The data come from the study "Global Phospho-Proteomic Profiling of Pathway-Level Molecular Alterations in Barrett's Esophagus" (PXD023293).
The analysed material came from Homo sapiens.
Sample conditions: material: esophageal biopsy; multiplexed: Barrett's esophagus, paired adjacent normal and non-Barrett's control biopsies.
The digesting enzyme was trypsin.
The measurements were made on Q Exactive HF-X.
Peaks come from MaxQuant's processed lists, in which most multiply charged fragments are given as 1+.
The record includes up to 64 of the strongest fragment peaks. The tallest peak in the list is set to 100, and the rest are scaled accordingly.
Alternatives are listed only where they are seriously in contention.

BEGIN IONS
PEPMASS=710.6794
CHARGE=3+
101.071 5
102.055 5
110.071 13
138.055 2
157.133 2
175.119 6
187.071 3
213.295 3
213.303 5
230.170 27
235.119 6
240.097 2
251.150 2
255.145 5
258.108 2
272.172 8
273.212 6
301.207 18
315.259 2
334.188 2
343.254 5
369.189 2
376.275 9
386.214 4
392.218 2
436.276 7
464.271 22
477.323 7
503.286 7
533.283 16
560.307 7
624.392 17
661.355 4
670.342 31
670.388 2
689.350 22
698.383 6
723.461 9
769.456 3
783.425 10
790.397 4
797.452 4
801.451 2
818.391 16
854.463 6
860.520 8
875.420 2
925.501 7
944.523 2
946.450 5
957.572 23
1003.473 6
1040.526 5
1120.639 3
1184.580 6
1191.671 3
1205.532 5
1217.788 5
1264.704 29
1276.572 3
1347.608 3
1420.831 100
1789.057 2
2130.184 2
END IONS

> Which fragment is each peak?
175.119	y(1)
272.172	y(2)
386.214	y(3)
533.283	y(4)
670.342	y(5)
783.425	y(6)
392.218	y(6)++
854.463	y(7)
925.501	y(8)
1040.526	y(9)
1184.580	y(11)
343.254	b(1)
503.286	b(2)
560.307	b(3)
689.350	b(4)
818.391	b(5)
946.450	b(6)
1003.473	b(7)
1205.532	b(9)
1276.572	b(10)
1347.608	b(11)
255.145	y(2)-NH3
369.189	y(3)-NH3
315.259	a(1)
661.355	a(4)
790.397	a(5)
258.108	DAA internal
101.071	imm Q
102.055	imm E
110.071	imm H
230.170	whole tag

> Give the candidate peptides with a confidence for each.
- (+229.16)-LC(+57.02)GEEQGSDAALHFNPR | 99%

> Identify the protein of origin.
Galectin-7 (LGALS7, P47929), residues 38 to 54.

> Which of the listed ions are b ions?
b1, b2, b3, b4, b5, b6, b7, b9, b10 and b11.

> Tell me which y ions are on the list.
y1, y2, y3, y4, y5, y6, y7, y8, y9 and y11.

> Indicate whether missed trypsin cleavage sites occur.
No, none.